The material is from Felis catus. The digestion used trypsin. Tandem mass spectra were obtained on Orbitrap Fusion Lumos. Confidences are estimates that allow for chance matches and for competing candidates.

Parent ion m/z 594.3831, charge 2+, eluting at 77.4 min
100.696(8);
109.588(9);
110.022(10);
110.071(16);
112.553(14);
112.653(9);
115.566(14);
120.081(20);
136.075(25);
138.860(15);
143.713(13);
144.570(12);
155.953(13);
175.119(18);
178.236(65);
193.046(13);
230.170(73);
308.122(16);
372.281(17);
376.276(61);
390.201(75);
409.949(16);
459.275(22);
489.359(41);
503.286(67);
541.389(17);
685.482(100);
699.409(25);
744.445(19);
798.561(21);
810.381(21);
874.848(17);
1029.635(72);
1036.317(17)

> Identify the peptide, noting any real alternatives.
IFEIPVIK(tmt) (0.95)

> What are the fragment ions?
120.081 [imm(F)], 230.170 [intact tag], 376.276 [y1], 390.201 [b3], 489.359 [y2], 503.286 [b4], 685.482 [y4], 699.409 [b6], 798.561 [y5]

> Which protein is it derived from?
RNA helicase (DNAI3, A0ABI7X8E1), residues 840 to 847.